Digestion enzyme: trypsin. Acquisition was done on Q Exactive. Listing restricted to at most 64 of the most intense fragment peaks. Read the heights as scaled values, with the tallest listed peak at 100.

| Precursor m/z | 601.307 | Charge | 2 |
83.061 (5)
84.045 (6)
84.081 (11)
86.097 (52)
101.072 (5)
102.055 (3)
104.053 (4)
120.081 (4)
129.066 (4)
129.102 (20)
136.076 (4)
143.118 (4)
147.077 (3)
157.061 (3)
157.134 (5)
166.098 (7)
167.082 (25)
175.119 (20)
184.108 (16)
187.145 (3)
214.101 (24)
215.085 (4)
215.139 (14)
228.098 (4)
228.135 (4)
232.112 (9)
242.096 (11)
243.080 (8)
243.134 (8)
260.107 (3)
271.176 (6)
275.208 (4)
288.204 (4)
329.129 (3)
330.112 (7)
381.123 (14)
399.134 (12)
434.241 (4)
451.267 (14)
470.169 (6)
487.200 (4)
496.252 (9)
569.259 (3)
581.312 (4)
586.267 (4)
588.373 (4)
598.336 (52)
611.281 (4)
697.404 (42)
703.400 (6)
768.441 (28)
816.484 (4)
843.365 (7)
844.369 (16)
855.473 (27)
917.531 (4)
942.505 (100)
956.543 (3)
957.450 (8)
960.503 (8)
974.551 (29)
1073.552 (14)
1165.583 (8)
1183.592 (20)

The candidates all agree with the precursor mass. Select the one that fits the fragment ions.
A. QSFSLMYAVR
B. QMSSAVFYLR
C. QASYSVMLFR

B. b and y ions with a match: 2 for A, 10 for B and 2 for C.

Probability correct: 99%
What each peak is: imm. Q-NH3 = 84.045, imm. L/I = 86.097, a1 = 101.072, imm. M = 104.053, imm. F = 120.081, imm. Y = 136.076, y1 = 175.119, a2 = 232.112, b2-H2O = 242.096, b2-NH3 = 243.080, b2 = 260.107, y2-NH3 = 271.176, y2 = 288.204, b3-H2O = 329.129, b3-NH3 = 330.112, y3-NH3 = 434.241, y3 = 451.267, b5-H2O = 487.200, y4-NH3 = 581.312, b6-H2O = 586.267, y4 = 598.336, y5 = 697.404, y6 = 768.441, y7 = 855.473, y8 = 942.505, y9 = 1073.552